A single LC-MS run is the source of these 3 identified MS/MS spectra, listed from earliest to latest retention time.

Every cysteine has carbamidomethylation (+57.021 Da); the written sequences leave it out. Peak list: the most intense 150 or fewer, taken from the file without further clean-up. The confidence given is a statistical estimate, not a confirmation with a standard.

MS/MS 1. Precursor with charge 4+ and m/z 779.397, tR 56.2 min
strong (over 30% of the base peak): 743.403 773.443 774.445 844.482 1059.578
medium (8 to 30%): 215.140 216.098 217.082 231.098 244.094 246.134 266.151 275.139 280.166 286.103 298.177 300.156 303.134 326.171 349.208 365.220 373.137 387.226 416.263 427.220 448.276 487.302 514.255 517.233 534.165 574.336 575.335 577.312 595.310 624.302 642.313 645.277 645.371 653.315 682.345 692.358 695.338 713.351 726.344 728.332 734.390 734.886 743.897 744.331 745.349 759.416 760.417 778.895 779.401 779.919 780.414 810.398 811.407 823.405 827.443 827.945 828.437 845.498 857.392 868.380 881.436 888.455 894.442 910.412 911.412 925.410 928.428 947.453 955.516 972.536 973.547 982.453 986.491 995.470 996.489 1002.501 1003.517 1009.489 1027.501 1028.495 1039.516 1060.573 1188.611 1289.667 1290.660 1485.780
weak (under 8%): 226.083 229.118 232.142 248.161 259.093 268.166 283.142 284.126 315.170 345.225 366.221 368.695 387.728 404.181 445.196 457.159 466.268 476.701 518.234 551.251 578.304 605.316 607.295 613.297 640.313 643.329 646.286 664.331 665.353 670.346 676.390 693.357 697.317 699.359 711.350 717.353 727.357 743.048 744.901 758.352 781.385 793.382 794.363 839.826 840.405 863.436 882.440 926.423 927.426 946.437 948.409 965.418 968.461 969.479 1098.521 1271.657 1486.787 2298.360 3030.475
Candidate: AVESEEVTTVSESLPAPVTESQAPVEVTTK (confidence 0.99)
Backbone bonds with an ion: 17 of 29
Protein: Cytosolic calcium-binding protein 1 (CCaP1, Q9SXE9)
Order not shown by the fragments: A1-E3, S4-E6, V10-L14, P15-A16, P17-V18, T29-K30
Fragment matches: 248.16 y2+ +TK; 349.21 y3+ +T; 448.28 y4+ +V; 577.31 y5+ +E; 676.39 y6+ +V; 773.44 y7+ +P; 387.23 y7++; 844.48 y8+ +A; 972.54 y9+ +Q; 1059.58 y10+ +S; 1188.61 y11+ +E; 1289.67 y12+ +T; 1485.78 y14+ +PV; 743.40 y14++; 827.44 y16++ +PA; 300.16 b3+ +AVE; 645.28 b6+ +SEE; 744.33 b7+ +V; 946.44 b9+ +TT; 955.52 y9-NH3+; 1271.66 y12-H2O+; 734.39 y14-H2O++; 726.34 b7-H2O+; 928.43 b9-H2O+; 1027.50 b10-H2O+; 779.40 precursor++++; 266.15 PAP internal; 268.17 APV internal; 280.17 SLP-H2O internal; 298.18 SLP internal; 326.17 PVE internal; 365.22 PAPV internal; 427.22 ESLP internal; 445.20 VESE internal; 466.27 PAPVT internal; 514.26 PVTES internal; 595.31 PAPVTE internal; 642.31 PVTESQ internal; 366.22 PAPV internal isotope; 387.73 y7++ isotope; 646.29 b6+ isotope; 734.89 y14-H2O++ isotope; 774.45 y7+ isotope; 827.95 y16++ isotope; 1028.50 b10-H2O+ isotope; 1060.57 y10+ isotope; 1290.66 y12+ isotope; 1486.79 y14+ isotope

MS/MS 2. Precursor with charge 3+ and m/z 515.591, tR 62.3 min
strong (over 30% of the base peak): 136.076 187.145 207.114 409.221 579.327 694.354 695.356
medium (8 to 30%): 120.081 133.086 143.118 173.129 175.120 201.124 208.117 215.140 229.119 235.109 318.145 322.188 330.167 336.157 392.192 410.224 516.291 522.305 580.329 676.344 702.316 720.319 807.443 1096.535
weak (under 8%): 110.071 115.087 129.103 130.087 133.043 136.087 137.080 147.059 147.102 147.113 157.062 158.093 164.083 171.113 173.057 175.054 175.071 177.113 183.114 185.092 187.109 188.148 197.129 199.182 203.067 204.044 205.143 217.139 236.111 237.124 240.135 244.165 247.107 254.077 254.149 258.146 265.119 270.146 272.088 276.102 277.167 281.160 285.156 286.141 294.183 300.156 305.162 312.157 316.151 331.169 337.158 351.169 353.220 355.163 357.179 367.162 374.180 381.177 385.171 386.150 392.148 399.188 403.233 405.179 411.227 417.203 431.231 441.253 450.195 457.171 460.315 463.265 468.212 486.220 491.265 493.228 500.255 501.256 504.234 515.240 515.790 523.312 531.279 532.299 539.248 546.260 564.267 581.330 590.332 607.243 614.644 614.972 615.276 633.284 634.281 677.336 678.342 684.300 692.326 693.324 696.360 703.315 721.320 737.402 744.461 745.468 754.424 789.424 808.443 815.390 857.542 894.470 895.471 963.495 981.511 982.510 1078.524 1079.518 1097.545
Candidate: AYTLDSSLDGLSFR (confidence 0.99)
Backbone bonds with an ion: 12 of 13
Order not shown by the fragments: A1-Y2
Fragment matches: 175.12 y1+ +R; 322.19 y2+ +F; 409.22 y3+ +S; 522.31 y4+ +L; 579.33 y5+ +G; 694.35 y6+ +D; 807.44 y7+ +L; 894.47 y8+ +S; 981.51 y9+ +S; 1096.54 y10+ +D; 235.11 b2+ +AY; 336.16 b3+ +T; 564.27 b5+ +LD; 158.09 y1-NH3+; 305.16 y2-NH3+; 392.19 y3-NH3+; 281.16 y5-H2O++; 676.34 y6-H2O+; 789.42 y7-H2O+; 963.50 y9-H2O+; 1078.52 y10-H2O+; 318.15 b3-H2O+; 431.23 b4-H2O+; 546.26 b5-H2O+; 633.28 b6-H2O+; 720.32 b7-H2O+; 207.11 a2+; 143.12 GL-CO internal; 157.06 SS-H2O internal; 171.11 GL internal; 173.06 DG internal; 173.13 SL-CO internal; 175.07 SS internal; 183.11 SL-H2O internal; 187.15 TL-CO internal; 197.13 TL-H2O internal; 201.12 SL internal; 203.07 DS internal; 215.14 TL internal; 229.12 LD internal; 237.12 YT-CO internal; 240.14 GLS-H2O internal; 247.11 YT-H2O internal; 258.15 GLS internal; 265.12 YT internal; 286.14 LDG internal; 312.16 TLD-H2O internal; 316.15 LDS internal; 330.17 TLD internal; 493.23 YTLD internal; 120.08 immonium F; 136.08 immonium Y; 137.08 immonium Y isotope; 188.15 TL-CO internal isotope; 208.12 a2+ isotope; 236.11 b2+ isotope; 331.17 TLD internal isotope; 337.16 b3+ isotope; 410.22 y3+ isotope; 411.23 y3+ 2nd isotope; 523.31 y4+ isotope; 580.33 y5+ isotope; 581.33 y5+ 2nd isotope; 695.36 y6+ isotope; 696.36 y6+ 2nd isotope; 721.32 b7-H2O+ isotope; 808.44 y7+ isotope; 895.47 y8+ isotope; 982.51 y9+ isotope; 1079.52 y10-H2O+ isotope; 1097.55 y10+ isotope

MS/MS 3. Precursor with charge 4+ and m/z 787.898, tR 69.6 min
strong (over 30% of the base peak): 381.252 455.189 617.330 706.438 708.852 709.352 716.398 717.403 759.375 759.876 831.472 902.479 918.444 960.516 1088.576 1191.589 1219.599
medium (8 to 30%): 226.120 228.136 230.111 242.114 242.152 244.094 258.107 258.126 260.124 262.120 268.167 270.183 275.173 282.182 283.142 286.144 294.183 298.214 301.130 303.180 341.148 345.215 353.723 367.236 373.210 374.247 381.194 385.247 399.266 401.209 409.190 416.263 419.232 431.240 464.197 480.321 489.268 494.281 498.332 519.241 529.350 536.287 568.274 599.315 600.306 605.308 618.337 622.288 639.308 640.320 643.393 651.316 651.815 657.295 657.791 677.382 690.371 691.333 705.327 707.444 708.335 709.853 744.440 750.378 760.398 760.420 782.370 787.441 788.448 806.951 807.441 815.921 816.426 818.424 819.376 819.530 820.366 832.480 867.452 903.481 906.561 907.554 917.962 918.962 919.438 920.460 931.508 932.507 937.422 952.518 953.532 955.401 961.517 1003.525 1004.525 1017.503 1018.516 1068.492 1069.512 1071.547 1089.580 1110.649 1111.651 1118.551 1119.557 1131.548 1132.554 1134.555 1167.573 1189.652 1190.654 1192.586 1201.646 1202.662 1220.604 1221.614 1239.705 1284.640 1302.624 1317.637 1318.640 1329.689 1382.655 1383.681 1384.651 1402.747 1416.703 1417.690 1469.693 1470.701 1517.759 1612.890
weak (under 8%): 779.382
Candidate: VVVSLPNENLASAAADQSYTDTWVQDNIK (confidence 0.90)
Backbone bonds with an ion: 13 of 28
Order not shown by the fragments: P6-N9, L10-Q17, D26-K29
Fragment matches: 489.27 y4+; 617.33 y5+ +Q; 716.40 y6+ +V; 902.48 y7+ +W; 1003.53 y8+ +T; 1118.55 y9+ +D; 1219.60 y10+ +T; 1382.66 y11+ +Y; 1469.69 y12+ +S; 298.21 b3+ +VVV; 385.25 b4+ +S; 498.33 b5+ +L; 952.52 b9+; 599.32 y5-H2O+; 600.31 y5-NH3+; 367.24 b4-H2O+; 480.32 b5-H2O+; 258.11 AAD internal; 341.15 PNE internal; 455.19 PNEN internal; 568.27 PNENL internal; 639.31 PNENLA internal; 618.34 y5+ isotope; 717.40 y6+ isotope; 903.48 y7+ isotope; 1004.53 y8+ isotope; 1119.56 y9+ isotope; 1220.60 y10+ isotope; 1221.61 y10+ 2nd isotope; 1470.70 y12+ isotope

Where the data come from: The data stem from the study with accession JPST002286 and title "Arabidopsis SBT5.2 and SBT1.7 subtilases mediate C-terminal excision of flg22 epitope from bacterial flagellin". Apoplastic fluid or o-chlorophenol-extracted culture medium proteins (or gel pieces) reduced with TCEP, alkylated, Lys-C/trypsin digested, C18 desalted; flagellin digests extracted without trypsin. Nano-LC C18, Q Exactive DDA, HCD top10. Sample conditions: organism: Arabidopsis thaliana; strain: Columbia; material: submerged culture medium; genotype: wild type; medium: B5 liquid medium with 1% sucrose; extract: Lys-C/trypsin digest. Digestion enzyme: trypsin. Mass spectrometer: Q Exactive. Fragmentation method: HCD.